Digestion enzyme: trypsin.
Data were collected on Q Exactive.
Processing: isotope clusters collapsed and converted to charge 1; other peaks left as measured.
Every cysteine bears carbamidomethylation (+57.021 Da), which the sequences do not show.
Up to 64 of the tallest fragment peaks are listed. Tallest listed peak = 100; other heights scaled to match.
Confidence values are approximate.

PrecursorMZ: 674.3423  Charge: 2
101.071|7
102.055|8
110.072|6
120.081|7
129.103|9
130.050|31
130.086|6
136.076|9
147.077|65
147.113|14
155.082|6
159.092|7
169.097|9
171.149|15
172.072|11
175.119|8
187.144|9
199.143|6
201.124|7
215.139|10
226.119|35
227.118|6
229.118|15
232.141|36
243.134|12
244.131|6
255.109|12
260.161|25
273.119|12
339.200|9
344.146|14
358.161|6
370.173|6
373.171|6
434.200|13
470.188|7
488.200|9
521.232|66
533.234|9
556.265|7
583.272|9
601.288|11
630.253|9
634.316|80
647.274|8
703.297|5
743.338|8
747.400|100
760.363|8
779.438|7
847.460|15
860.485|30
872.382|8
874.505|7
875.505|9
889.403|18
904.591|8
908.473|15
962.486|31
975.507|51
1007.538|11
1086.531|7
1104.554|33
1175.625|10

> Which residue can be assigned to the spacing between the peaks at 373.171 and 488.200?
The distance between the peaks is 115.029, which fits the residue mass of aspartate (D), 115.027.

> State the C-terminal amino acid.
R, that is, arginine.

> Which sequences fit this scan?
GSVEDILLSSDGR - near certain

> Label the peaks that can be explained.
102.055 -> immonium E; 175.119 -> y1; 201.124 -> LS internal; 226.119 -> b3-18; 229.118 -> VE internal; 232.141 -> y2; 244.131 -> b3; 344.146 -> VED internal; 358.161 -> EDI internal; 373.171 -> b4; 434.200 -> y4; 470.188 -> b5-18; 488.200 -> b5; 521.232 -> y5; 583.272 -> b6-18; 601.288 -> b6; 634.316 -> y6; 747.400 -> y7; 860.485 -> y8; 975.507 -> y9; 1104.554 -> y10

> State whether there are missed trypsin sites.
No missed cleavages.

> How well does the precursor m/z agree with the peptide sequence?
With a calculated m/z of 674.3412, the error comes to +1.7 ppm.

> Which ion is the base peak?
At m/z 747.400: y7, corresponding to the last 7 residues (LLSSDGR), charge 1+.